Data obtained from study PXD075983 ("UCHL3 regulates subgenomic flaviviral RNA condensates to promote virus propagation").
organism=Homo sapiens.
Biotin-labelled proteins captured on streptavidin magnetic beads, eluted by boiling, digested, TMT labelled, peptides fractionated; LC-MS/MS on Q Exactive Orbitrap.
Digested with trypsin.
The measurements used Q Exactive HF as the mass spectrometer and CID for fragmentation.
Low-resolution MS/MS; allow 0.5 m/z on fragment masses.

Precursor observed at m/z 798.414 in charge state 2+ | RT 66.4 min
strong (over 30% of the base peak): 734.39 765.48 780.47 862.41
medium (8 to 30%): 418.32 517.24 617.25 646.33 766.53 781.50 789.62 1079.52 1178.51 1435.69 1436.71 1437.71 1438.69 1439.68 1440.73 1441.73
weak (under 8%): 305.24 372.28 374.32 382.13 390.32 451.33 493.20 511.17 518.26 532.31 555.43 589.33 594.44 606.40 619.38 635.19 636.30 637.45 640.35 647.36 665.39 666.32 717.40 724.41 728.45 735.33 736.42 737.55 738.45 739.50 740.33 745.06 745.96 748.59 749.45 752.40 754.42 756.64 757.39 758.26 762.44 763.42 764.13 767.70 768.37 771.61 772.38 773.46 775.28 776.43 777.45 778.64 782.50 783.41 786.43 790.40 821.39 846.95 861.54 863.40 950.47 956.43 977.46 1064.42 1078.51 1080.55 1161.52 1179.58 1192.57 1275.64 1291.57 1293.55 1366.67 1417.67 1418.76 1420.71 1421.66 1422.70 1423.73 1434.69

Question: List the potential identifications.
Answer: (tmtpro)-INSDSEELTQR (0.99)

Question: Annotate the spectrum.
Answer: [(390.32, "a1"), (418.32, "b1"), (517.24, "y4"), (518.26, "y4 13C"), (532.31, "b2"), (619.38, "b3"), (646.33, "y5"), (647.36, "y5 13C"), (717.40, "b4-NH3"), (734.39, "b4"), (735.33, "b4 13C"), (789.62, "p-H2O++"), (821.39, "b5"), (862.41, "y7"), (863.40, "y7 13C"), (950.47, "b6"), (977.46, "y8"), (1064.42, "y9"), (1079.52, "b7"), (1080.55, "b7 13C"), (1161.52, "y10-NH3"), (1178.51, "y10"), (1179.58, "y10 13C"), (1192.57, "b8"), (1275.64, "b9-H2O"), (1421.66, "b10"), (1422.70, "b10 13C")]

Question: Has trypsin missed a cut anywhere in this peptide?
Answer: None.